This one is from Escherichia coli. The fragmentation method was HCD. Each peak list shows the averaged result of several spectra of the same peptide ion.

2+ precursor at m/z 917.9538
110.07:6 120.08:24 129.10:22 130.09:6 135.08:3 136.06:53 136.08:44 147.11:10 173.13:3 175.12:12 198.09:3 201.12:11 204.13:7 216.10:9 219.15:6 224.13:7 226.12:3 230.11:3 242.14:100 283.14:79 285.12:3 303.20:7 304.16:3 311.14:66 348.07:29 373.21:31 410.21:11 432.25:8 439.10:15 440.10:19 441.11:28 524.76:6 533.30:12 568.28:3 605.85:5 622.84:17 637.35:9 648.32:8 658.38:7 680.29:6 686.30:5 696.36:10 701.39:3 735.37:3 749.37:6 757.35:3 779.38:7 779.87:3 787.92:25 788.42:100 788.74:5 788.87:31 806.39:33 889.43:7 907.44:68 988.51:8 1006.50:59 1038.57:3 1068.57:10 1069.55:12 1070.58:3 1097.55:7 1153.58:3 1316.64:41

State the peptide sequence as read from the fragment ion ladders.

Taking the precursor at m/z 917.9538 with its charge of 2+, we get a neutral mass of 1833.893 Da.

From the C-terminus, the y series, with water plus one proton (19.018) as its origin:
y1 147.11: +128.09 = K
y2 204.13: +57.02 = G
y3 303.20: +99.07 = V
y4 432.25: +129.05 = E
y5 533.30: +101.05 = T
y6 648.32: +115.02 = D
y7 749.37: +101.05 = T
y8 806.39: +57.02 = G
y9 907.44: +101.05 = T
y10 1006.50: +99.06 = V
y11 1153.58: +147.08 = F
y12 1316.64: +163.06 = Y
Gap between the last y ion and the whole peptide (MH+): 518.26 = an unread stretch

Together the steps give [518.26]YFVTGTDTEVGK, with each open stretch written as its mass.

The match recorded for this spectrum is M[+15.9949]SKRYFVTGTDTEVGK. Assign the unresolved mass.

Gap 518.26 -> M[+15.9949]SKR (518.264)
The whole peptide comes to 1833.893 Da, against 1833.893 measured.

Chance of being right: 99%
Marked peaks:
120.08 → imm(F)
129.10 → y(1)-H2O
130.09 → y(1)-NH3
136.08 → imm(Y)
147.11 → y(1)
204.13 → y(2)
303.20 → y(3)
410.21 → YFV internal
432.25 → y(4)
533.30 → y(5)
568.28 → y(11)-H2O++
648.32 → y(6)
749.37 → y(7)
806.39 → y(8)
889.43 → y(9)-H2O
907.44 → y(9)
988.51 → y(10)-H2O
1006.50 → y(10)
1153.58 → y(11)
1316.64 → y(12)